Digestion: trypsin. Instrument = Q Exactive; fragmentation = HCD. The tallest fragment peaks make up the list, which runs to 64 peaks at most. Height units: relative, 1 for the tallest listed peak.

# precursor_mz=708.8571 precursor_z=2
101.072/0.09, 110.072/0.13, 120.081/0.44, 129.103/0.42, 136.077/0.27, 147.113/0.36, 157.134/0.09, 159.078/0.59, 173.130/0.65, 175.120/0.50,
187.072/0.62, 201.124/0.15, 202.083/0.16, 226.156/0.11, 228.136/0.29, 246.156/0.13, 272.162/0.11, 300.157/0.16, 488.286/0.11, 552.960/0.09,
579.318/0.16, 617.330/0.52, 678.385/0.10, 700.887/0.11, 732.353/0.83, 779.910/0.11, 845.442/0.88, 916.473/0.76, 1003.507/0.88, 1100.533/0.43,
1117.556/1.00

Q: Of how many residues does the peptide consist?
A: Residue count: 13.

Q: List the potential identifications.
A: DAINSALDEELAR (secure)

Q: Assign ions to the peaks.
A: {"y1": 175.120, "y2": 246.156, "y4": 488.286, "y5": 617.330, "y6": 732.353, "y7": 845.442, "y8": 916.473, "y9": 1003.507, "y10": 1117.556, "b2": 187.072, "b3": 300.157, "y10-NH3": 1100.533, "a2": 159.078, "a3": 272.162, "internal NS": 202.083, "internal IN": 228.136}

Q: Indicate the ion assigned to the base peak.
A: Ion y10 is the peak at m/z 1117.556: the last 10 residues (NSALDEELAR), charge 1+.